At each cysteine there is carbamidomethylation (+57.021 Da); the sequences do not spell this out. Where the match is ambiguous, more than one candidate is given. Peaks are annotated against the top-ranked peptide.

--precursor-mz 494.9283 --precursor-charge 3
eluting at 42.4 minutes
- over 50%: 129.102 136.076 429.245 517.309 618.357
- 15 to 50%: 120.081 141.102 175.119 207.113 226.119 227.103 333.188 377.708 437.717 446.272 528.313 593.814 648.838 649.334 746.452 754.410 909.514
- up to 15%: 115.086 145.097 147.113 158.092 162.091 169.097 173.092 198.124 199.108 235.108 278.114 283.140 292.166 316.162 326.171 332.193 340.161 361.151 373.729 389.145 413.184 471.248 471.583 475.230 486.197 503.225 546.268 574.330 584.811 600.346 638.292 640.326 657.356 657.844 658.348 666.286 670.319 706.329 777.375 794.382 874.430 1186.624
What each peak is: 175.119 [y1]; 333.188 [y3]; 446.272 [y4]; 517.309 [y5]; 618.357 [y6]; 746.452 [y7]; 373.729 [y7^2]; 909.514 [y8]; 1186.624 [y11]; 593.814 [y11^2]; 657.844 [y12^2]; 471.248 [y13^3]; 169.097 [b2]; 158.092 [y1-NH3]; 316.162 [y3-NH3]; 429.245 [y4-NH3]; 600.346 [y6-H2O]; 584.811 [y11-H2O^2]; 648.838 [y12-H2O^2]; 649.334 [y12-NH3^2]; 141.102 [a2]; 145.097 [internal TA-CO]; 173.092 [internal TA]; 198.124 [internal PQ-CO]; 226.119 [internal PQ]; 278.114 [internal GGY]; 283.140 [internal PQG]; 292.166 [internal YK]; 340.161 [internal PQGG]; 503.225 [internal PQGGY]; 666.286 [internal PQGGYY]; 136.076 [immonium Y]; 471.583 [y13^3 13C]; 658.348 [y12^2 13C]
Best match: APQGGYYKTALGTR
Assignment confidence: 99%
Modified residues: none | Theoretical neutral mass: 1481.7627 Da | Intensity explained: 63% | Protein: Sushi repeat-containing protein SRPX (SRPX, P78539) | Protein positions: 71-84 | Organism: Homo sapiens | Order not shown by the fragments: G4-Y6, G12-T13

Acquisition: Species sampled: Homo sapiens. Conditions of this sample: clinical group: histologically normal; time: adult; material: gallbladder; extract: basic reversed-phase peptide fractionation; method: basic reversed-phase fractionation, LTQ Orbitrap Elite; fraction: 03. Digestion of the proteins employed trypsin. Fragment ions were generated by HCD.